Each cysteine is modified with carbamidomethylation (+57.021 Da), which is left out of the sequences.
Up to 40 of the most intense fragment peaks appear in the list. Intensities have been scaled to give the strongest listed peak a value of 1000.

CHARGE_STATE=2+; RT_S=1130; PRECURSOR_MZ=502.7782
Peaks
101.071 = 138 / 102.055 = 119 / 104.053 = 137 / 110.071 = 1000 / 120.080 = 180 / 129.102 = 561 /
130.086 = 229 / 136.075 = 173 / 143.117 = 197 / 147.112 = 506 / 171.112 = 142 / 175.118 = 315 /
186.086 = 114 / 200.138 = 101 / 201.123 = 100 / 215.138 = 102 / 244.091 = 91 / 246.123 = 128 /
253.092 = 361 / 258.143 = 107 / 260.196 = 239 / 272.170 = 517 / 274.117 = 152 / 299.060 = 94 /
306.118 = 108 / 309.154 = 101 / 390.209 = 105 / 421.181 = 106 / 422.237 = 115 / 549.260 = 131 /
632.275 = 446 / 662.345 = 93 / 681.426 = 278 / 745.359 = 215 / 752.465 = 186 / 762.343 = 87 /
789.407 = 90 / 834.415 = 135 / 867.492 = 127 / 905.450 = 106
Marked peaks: 147.112 y(1), 260.196 y(2), 681.426 y(6), 752.465 y(7), 867.492 y(8), 253.092 b(2), 421.181 b(4), 632.275 b(6), 745.359 b(7), 129.102 y(1)-H2O, 130.086 y(1)-NH3, 306.118 b(3)-H2O, 309.154 int(PPN), 422.237 int(PPNI), 110.071 imm H
Proposed peptide: HDAPPNILK, 0.99
Mods: none | Elemental formula: C45H73N13O13 | Calculated monoisotopic mass: 1003.5451 Da | Precursor mass error: -3.2 ppm | Source protein: Sperm-associated antigen 6 (LOC116290057, A0A6P8HJY2) | Peptide ends: one end was not made by the enzyme | Residues the ladder does not order: P5-N6

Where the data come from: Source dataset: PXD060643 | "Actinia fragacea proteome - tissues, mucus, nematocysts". The sample comes from Actinia fragacea. Experimental condition: extract: SDT buffer protein extract, trypsin digest. Protease: trypsin. Precursors were fragmented using HCD; instrument: Q Exactive HF.